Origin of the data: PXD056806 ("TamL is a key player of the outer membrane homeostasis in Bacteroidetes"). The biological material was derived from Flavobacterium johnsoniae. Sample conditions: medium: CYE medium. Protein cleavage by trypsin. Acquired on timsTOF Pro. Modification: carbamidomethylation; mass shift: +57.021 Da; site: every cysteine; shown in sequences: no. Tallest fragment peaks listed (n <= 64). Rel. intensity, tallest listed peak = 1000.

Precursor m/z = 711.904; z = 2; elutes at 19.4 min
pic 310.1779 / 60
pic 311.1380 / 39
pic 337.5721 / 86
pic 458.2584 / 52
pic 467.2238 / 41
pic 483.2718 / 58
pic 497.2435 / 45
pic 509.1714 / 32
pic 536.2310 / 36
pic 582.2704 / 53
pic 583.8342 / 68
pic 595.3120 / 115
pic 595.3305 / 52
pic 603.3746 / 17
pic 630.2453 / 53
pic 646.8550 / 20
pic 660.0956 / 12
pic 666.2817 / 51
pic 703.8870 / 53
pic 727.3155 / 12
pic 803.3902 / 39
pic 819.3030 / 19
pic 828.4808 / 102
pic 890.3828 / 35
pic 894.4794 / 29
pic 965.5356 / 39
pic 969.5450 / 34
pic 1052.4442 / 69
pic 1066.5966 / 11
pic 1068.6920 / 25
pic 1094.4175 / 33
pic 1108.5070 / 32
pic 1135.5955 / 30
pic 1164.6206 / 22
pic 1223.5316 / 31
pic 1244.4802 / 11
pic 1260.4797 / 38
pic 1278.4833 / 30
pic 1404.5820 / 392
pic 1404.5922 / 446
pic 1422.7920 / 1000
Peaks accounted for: 603.3746 y5; 828.4808 y7; 965.5356 y8; 483.2718 y8^2+; 1066.5966 y9; 458.2584 b4; 595.3120 b5; 803.3902 b7-NH3; 1422.7920 parent
Candidates, best first: {"KEVTHPQTIELK": "strong, 90%"}
Modified residues: none | Matched intensity: 42% | Cleavages seen: 4 of 11 | From protein: DNA mismatch repair protein MutS2 (SAMN05444388_11072, A0A1M5SPA9) | Precursor neutral mass: 1421.793 Da